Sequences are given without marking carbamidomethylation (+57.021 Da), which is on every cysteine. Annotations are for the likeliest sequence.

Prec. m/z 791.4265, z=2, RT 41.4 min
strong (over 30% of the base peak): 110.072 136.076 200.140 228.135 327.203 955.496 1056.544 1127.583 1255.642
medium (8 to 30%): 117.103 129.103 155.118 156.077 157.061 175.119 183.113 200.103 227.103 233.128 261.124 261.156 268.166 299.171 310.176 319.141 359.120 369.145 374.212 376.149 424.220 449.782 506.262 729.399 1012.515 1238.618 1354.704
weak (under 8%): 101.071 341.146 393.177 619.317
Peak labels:
y1 +R	175.119
y3 +QA	374.212
y6 +NIQ	729.399
y8 +PE	955.496
y9 +T	1056.544
y10 +A	1127.583
y11 +Q	1255.642
y12 +V	1354.704
b2 +NL	228.135
b3 +V	327.203
y11-NH3	1238.618
y11-H2O++	619.317
b3-NH3	310.176
a2	200.140
internal-QA	200.103
internal-PE	227.103
internal-VQA	299.171
internal-PEN	341.146
imm Q	101.071
Hits: {"NLVQATPENIQQAR": 0.99}
Modified residues: none
Chemical formula: C66H112N22O23
Calculated monoisotopic mass: 1580.8271 Da
Explained intensity: 60%
Bond coverage: 8 of 13
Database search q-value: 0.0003
Species: Equus caballus
Termini: one end was not made by the enzyme
Stretches of unproven order: N1-L2, P7-E8, N9-Q11, Q12-A13

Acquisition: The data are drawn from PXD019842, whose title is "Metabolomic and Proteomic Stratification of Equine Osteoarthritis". Sample: Equus caballus. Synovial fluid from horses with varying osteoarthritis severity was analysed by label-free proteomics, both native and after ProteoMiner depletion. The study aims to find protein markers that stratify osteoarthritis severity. Recorded for this sample: material: synovial fluid; extract: ProteoMiner depleted. Cleavage enzyme: trypsin. Spectrometer: Q Exactive.